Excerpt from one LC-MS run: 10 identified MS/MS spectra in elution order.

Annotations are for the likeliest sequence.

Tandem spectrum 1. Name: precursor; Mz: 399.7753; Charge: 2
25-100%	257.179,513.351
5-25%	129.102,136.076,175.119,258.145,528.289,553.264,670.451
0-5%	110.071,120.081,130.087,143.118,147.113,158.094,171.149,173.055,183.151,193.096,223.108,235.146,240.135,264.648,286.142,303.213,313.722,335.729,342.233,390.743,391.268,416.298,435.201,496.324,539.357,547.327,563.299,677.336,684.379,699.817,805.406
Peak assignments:
670.451,y6+
129.102,y1-H2O+
147.113,y1+
391.268,precursor-NH3++
130.087,y1-NH3+
539.357,b5+
335.729,y6++
Likeliest peptide: KPVTILK
Confidence: 0.90

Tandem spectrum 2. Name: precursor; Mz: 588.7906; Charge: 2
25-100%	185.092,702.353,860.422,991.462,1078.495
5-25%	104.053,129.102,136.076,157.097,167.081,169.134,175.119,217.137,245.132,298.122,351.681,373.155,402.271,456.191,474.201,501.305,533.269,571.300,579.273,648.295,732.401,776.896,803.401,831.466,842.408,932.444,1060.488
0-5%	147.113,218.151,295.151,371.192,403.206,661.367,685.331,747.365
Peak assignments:
175.119,y1+
732.401,y7+
831.466,y8+
661.367,y6+
Likeliest peptide: NGC[+71.0371]VANLTASR
Confidence: 0.90

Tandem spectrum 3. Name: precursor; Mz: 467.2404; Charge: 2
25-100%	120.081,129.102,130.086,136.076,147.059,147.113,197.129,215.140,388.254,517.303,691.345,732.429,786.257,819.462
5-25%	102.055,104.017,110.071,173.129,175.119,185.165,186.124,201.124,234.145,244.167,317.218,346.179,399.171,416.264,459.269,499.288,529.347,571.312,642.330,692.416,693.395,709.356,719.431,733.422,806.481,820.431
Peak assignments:
129.102,y1-H2O+
691.345,y6+
147.113,y1+
215.140,a2+
388.254,y4+
517.303,y5+
130.086,y1-NH3+
317.218,y3+
102.055,a1+
346.179,y6++
499.288,y5-H2O+
399.171,b3-H2O+
Likeliest peptide: ELC[+71.0371]EAGLK
Confidence: 0.90

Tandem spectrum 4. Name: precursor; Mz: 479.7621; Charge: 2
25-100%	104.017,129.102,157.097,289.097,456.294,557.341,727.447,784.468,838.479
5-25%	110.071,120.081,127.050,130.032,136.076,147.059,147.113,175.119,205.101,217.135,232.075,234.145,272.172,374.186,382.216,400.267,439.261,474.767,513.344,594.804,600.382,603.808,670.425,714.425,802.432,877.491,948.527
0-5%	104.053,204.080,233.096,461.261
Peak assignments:
456.294,y4+
784.468,y8+
557.341,y5+
727.447,y7+
289.097,b3+
147.059,a1+
175.119,y1+
232.075,b2+
670.425,y6+
204.080,a2+
Likeliest peptide: C[+71.0371]GGLTPALR
Confidence: 0.90
Probable second peptide in the scan: TMEEAYNSIKPR (3+), giving b2+ 233.096, y2+ 272.172, y3+ 400.267, y5+ 600.382, y6+ 714.425, y7+ 877.491, y8+ 948.527

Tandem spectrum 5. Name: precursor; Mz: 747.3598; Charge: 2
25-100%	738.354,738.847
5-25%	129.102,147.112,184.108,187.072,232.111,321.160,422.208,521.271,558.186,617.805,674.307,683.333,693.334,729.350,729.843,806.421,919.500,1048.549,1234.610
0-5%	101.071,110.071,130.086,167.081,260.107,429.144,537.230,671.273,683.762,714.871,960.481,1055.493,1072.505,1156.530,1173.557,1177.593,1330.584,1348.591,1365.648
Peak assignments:
738.847,precursor-NH3++
738.354,precursor-H2O++
1234.610,y10+
806.421,y6+
1048.549,y8+
232.111,a2+
693.334,y5+
422.208,y3+
919.500,y7+
683.333,y11++
321.160,y2+
674.307,b11++
129.102,y1-H2O+
147.112,y1+
617.805,y10++
558.186,b5-NH3+
187.072,internal GE
1055.493,b9-NH3+
1156.530,b10-NH3+
260.107,b2+
1072.505,b9+
1365.648,y11+
1173.557,b10+
1330.584,b11-NH3+
429.144,b4-NH3+
537.230,y4+
1177.593,y9+
130.086,y1-NH3+
671.273,b6-NH3+
101.071,a1+
Likeliest peptide: QMGEEIIRDTC[+71.0371]K
Confidence: 0.90

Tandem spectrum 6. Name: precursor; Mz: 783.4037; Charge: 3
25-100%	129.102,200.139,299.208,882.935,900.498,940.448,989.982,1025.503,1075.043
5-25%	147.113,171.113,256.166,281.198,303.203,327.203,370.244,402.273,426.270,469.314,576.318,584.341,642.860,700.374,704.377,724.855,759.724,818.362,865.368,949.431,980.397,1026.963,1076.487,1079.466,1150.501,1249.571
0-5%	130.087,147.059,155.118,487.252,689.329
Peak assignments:
129.102,y1-H2O+
1025.503,y19++
1075.043,y20++
200.139,b2+
900.498,y9+
940.448,y17++
989.982,y18++
299.208,b3+
882.935,y16++
700.374,y13++
724.855,b13++
281.198,b3-H2O+
256.166,internal VGV
303.203,y3+
370.244,b4+
147.113,y1+
704.377,y7+
469.314,b5+
759.724,y21+++
576.318,y5+
642.860,y12++
171.113,internal VA
402.273,y4+
584.341,b6+
130.087,y1-NH3+
Likeliest peptide: AKVAVDSYDDRIDPVGAC[+71.0371]VGVK
Confidence: 0.90

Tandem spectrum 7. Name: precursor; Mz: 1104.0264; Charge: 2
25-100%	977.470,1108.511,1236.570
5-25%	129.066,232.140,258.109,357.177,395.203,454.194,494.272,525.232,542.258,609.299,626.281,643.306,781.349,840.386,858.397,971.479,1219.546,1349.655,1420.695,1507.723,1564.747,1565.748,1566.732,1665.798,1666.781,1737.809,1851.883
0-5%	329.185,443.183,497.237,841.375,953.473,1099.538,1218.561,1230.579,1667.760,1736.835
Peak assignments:
977.470,y9+
1108.511,y10+
1236.570,y11+
1349.655,y12+
1565.748,y15+ iso1
1564.747,y15+
781.349,y7+
258.109,b3+
1665.798,y16+
609.299,y5+
1219.546,y11-NH3+
1420.695,y13+
395.203,y3+
542.258,b6+
494.272,y4+
232.140,y2+
1507.723,y14+
129.066,b2+
525.232,b6-NH3+
626.281,b7-NH3+
643.306,b7+
858.397,b10+
840.386,b10-H2O+
971.479,b11+
454.194,b5-NH3+
357.177,b4+
953.473,b11-H2O+
841.375,b10-NH3+
1230.579,b13+
1736.835,y17+
329.185,a4+
1218.561,y11-H2O+
1099.538,b12+
Likeliest peptide: GAEVNATGSAIQMPVGDDVYGR
Confidence: 0.99

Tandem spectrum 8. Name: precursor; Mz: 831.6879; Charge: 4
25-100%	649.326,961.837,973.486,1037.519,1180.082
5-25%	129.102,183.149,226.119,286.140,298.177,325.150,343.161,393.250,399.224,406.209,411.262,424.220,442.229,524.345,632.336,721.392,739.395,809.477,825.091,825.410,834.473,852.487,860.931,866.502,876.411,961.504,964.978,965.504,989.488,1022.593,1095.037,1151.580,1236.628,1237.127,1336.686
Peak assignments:
973.486,y17++
649.326,y17+++
961.837,y27+++ iso1
1180.082,y22++
1037.519,y19++
1095.037,y20++
1237.127,y23++ iso1
961.504,y27+++
860.931,y15++
825.410,y14++
1236.628,y23++
424.220,b5-H2O+
632.336,y5+
1336.686,y25++
852.487,b9+
989.488,y8+
964.978,y17-NH3++
739.395,b8+
226.119,internal PQ
1151.580,y21++
442.229,b5+
411.262,internal PISI
1022.593,b11+
286.140,internal PST
876.411,y7+
129.102,a2+
524.345,internal PISIL
298.177,internal PIS
721.392,b8-H2O+
343.161,internal GPST
834.473,b9-H2O+
399.224,internal STPI
Likeliest peptide: VGPSTPISILGLDGAPQAGDKFNVLEDEREAK
Confidence: 0.90

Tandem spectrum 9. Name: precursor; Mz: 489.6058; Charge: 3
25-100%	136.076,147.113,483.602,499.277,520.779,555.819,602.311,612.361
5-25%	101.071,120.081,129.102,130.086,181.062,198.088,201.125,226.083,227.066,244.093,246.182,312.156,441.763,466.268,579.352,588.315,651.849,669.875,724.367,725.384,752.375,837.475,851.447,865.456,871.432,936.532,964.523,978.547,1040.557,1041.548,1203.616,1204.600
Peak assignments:
555.819,y9++
483.602,precursor-H2O+++
499.277,y8++
147.113,y1+
612.361,y10++
520.779,b9-H2O++
136.076,imm(Y)
602.311,b10-H2O++
129.102,y1-H2O+
130.086,y1-NH3+
669.875,y11++
441.763,y7++
466.268,y4+
246.182,y2+
724.367,b6-NH3+
120.081,imm(F)
1040.557,b9-H2O+
101.071,a1+
227.066,b2-NH3+
226.083,b2-H2O+
1203.616,b10-H2O+
1204.600,b10-NH3+
579.352,y5+
651.849,b11-H2O++
244.093,b2+
871.432,b7-NH3+
Likeliest peptide: QDILDRFLGYVK
Confidence: 0.99

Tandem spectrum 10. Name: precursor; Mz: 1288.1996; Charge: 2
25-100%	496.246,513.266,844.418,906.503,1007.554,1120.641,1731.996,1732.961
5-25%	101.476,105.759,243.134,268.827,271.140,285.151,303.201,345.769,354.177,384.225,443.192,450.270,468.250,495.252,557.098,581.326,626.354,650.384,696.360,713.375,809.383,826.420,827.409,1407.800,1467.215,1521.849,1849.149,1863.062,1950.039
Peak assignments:
1731.996,y17+
1007.554,y10+
513.266,b5+
906.503,y9+
1120.641,y11+
844.418,b8+
496.246,b5-NH3+
626.354,b6+
826.420,b8-H2O+
827.409,b8-NH3+
495.252,b5-H2O+
1407.800,y14+
1950.039,y19+
450.270,y4+
650.384,y6+
243.134,b2+
1521.849,y15+
713.375,b7+
696.360,b7-NH3+
384.225,internal VGNI
271.140,internal VGN
303.201,y3+
Likeliest peptide: IEVGNISMPLNSSLITGAQSLFGVK
Confidence: 0.99

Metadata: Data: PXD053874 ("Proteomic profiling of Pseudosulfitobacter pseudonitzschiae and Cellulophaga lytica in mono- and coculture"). The study's record names Cellulophaga lytica and Pseudosulfitobacter pseudonitzschiae. Sample conditions: material: cells from agar colonies; medium: RMAR agar (1.2% agar). enzyme=trypsin. Tandem mass spectra were obtained on Orbitrap Exploris 480 by means of HCD fragmentation.